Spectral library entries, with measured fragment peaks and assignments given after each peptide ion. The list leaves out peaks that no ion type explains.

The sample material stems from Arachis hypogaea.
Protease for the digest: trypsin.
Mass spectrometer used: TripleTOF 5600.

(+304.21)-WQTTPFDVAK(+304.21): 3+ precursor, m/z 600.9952
159.0909	1549 Imm-W;
305.2103	3767 cleaved tag;
360.1567	9834 internal PFD;
451.3166	9326 y1;
463.2921	2800 a1;
491.2878	7730 b1;
522.3518	10000 y2;
591.3464	1260 a2;
619.3494	5913 b2;
621.4216	2190 y3;
702.3856	1087 b3-H2O;
720.3997	1821 b3;
736.4468	3513 y4;
803.4379	2429 b4-H2O;
821.4442	4209 b4;
883.5272	752 y5;
1180.6080	1224 b7
Reliability: very high

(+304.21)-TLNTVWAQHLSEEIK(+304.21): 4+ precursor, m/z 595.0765
110.0697	2157 Imm-H;
159.0900	2241 Imm-W;
386.1857	854 internal WAQ;
406.2624	1283 b1;
451.3140	10000 y1;
519.3449	1450 b2;
564.4028	2322 y2;
633.3936	1809 b3;
635.3586	1526 y8-H2O²⁺;
693.4476	850 y3;
716.4315	1632 b4-H2O;
734.4267	1108 b4;
909.5266	1205 y5
Reliability: very high

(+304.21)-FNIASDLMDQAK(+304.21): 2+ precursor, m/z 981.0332
424.2785	3546 a1;
451.3178	10000 y1;
452.2865	7219 b1;
522.3511	3288 y2;
566.3253	8627 b2;
606.3203	3562 y8²⁺;
632.4024	3562 y3-H2O;
633.3795	3951 y3-NH3;
650.4199	6053 y3;
651.4046	5447 a3;
661.4061	4615 b3-H2O;
679.4183	3212 b3;
750.4493	6747 b4;
837.4630	3546 b5;
896.4738	3540 y5;
952.5068	9601 b6;
1196.6429	4688 b8;
1282.6379	5000 y9;
1311.6337	4615 b9
Reliability: very high

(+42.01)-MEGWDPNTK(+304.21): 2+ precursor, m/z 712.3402
146.0626	1304 a1;
159.0906	4696 Imm-W;
174.0605	2169 b1;
303.1042	2948 b2;
360.1237	2258 b3;
382.2358	1739 y4²⁺;
451.3130	4868 y1;
488.1773	1134 internal EGWD;
552.3635	1743 y2;
649.3843	1140 y3-NH3;
666.4202	1299 y3;
763.4696	10000 y4;
878.4937	3470 y5
Reliability: very high

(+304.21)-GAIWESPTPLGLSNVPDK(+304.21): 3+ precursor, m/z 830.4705
268.1638	664 internal PLG;
305.2103	796 cleaved tag;
332.1985	497 y3²⁺;
362.2326	895 b1;
381.2501	558 internal PLGL;
405.2699	479 a2;
433.2691	1161 b2;
451.3109	2408 y1;
546.3445	1591 b3;
566.3504	497 y2;
663.3954	10000 y3;
732.4346	1061 b4;
762.4801	596 y4;
861.4636	1029 b5;
876.4979	798 y5;
930.4890	659 b6-H2O;
946.5146	511 y6-NH3;
948.5100	863 b6;
963.5060	894 y15-H2O²⁺;
963.5507	627 y6;
1128.5961	1128 b8-H2O;
1146.6110	1527 b8;
1356.7496	626 b10;
1395.7583	686 b11-H2O
Reliability: very high